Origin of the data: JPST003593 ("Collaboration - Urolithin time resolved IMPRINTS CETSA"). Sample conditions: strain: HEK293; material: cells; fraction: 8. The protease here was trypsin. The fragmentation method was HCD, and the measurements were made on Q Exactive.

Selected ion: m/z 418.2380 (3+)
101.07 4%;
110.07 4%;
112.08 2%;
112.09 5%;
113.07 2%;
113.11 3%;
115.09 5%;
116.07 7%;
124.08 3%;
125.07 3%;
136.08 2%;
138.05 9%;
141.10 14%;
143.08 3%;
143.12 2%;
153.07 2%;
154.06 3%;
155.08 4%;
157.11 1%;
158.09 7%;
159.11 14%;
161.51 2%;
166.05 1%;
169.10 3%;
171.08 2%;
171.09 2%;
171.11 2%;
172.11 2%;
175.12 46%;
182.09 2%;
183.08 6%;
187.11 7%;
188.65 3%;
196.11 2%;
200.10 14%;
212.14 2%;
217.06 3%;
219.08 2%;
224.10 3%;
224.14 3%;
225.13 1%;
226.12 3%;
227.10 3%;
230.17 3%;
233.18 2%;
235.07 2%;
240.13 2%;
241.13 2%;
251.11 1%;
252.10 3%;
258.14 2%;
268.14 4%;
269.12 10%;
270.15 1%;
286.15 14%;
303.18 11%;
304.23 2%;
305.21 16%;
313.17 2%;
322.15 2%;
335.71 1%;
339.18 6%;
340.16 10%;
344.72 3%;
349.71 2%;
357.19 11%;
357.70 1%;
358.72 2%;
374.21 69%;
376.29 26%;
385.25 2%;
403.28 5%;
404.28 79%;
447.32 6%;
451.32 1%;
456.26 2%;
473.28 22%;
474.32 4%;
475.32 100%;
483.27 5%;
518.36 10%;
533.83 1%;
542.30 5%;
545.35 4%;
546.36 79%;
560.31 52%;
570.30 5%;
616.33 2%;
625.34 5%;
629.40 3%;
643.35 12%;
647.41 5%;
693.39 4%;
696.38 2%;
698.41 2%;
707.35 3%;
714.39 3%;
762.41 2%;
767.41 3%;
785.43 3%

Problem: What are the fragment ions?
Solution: 175.12 y1 +R | 303.18 y2 +Q | 374.21 y3 +A | 473.28 y4 +V | 560.31 y5 +S | 707.35 y6 +M[Oxidation] | 404.28 b1 +[TMTpro]-V | 475.32 b2 +A | 546.36 b3 +A | 693.39 b4 +M[Oxidation] | 157.11 y1-H2O | 158.09 y1-NH3 | 286.15 y2-NH3 | 357.19 y3-NH3 | 456.26 y4-NH3 | 542.30 y5-H2O | 643.35 y6-CH4SO | 714.39 y7-CH4SO | 785.43 y8-CH4SO | 629.40 b4-CH4SO | 762.41 b5-H2O | 376.29 a1 | 447.32 a2 | 518.36 a3 | 115.09 internal AA-CO | 143.08 internal AA | 143.12 internal VA-CO | 159.11 internal SV-CO | 169.10 internal SV-H2O | 171.11 internal VA | 172.11 internal AQ-CO | 187.11 internal SV | 200.10 internal AQ | 217.06 internal M[Oxidation]S-H2O | 219.08 internal AM[Oxidation] | 235.07 internal M[Oxidation]S | 240.13 internal SVA-H2O | 258.14 internal SVA | 101.07 imm. Q | 112.09 imm. R-NH3 | 305.21 whole tag

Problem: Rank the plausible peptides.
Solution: [TMTpro]-VAAM[Oxidation]SVAQR (almost certain, 99%)

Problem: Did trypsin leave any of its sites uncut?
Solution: Zero missed sites.

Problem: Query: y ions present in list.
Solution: y1, y2, y3, y4, y5 and y6.

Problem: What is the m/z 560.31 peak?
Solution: Peak m/z 560.31 -> y5: the last 5 residues (SVAQR), charge 1+.

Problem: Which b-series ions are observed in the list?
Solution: b1, b2, b3 and b4.